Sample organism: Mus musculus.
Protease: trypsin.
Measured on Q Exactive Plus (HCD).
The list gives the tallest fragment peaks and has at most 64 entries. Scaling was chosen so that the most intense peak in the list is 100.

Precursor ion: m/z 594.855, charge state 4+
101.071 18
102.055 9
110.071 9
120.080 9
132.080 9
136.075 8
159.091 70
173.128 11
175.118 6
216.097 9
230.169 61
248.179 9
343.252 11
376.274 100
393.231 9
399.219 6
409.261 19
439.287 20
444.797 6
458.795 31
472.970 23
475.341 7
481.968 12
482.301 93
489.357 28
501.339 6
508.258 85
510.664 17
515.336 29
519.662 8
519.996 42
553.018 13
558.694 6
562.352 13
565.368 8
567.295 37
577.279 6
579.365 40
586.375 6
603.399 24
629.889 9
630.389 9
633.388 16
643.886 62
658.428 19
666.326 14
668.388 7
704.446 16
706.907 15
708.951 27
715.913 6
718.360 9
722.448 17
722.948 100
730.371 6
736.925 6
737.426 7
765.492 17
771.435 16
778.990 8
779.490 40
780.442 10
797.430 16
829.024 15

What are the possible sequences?
(+229.16)-TK(+229.16)EVIQEWSLTNIK(+229.16)
Assignment confidence: 0.99
Lower-ranked matches: n/a

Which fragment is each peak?
ion	m/z
y(1)	376.274
imm. W	159.091
b(7)++	643.886
cleaved tag	230.169
b(6)++	579.365
b(4)++	458.795
b(5)++	515.336
y(2)	489.357
y(3)	603.399
b(3)++	409.261
imm. Q	101.071
y(4)	704.446
b(9)-H2O++	771.435
b(9)++	780.442
imm. E	102.055
b(8)++ iso1	737.426
b(8)++	736.925
y(3)-NH3	586.375

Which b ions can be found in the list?
b3, b4, b5, b6, b7, b8 and b9.